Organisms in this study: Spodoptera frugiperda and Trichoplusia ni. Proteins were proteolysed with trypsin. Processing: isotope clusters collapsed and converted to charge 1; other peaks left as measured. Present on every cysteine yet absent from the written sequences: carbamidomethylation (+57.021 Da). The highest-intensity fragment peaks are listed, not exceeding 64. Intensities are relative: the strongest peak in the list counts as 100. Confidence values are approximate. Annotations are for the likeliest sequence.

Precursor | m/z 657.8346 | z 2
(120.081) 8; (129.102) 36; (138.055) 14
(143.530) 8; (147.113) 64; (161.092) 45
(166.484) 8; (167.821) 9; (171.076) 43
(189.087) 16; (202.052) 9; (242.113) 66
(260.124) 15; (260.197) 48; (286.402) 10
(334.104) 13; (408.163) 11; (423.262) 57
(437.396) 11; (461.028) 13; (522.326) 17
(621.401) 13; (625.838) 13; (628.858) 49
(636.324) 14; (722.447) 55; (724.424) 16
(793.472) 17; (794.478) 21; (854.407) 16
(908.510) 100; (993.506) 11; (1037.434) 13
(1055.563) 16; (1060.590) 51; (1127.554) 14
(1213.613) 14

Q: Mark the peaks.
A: 147.11 (y1 +K), 260.20 (y2 +L), 423.26 (y3 +Y), 522.33 (y4 +V), 621.40 (y5 +V), 722.45 (y6 +T), 908.51 (y8 +DA), 1213.61 (y11 +SAM[+15.9949]), 189.09 (b2 +TS), 260.12 (b3 +A), 129.10 (y1-H2O), 171.08 (b2-H2O), 242.11 (b3-H2O), 161.09 (a2), 625.84 (p-CH4SO++)

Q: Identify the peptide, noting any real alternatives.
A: TSAM[+15.9949]DATVVYLK
P(correct): 99%

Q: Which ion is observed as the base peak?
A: m/z 908.510: y8, the last 8 residues (DATVVYLK), charge 1+.

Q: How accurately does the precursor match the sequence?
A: The m/z should be 657.8341 in theory, so the error is +0.7 ppm.

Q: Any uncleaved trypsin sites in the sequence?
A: There are none.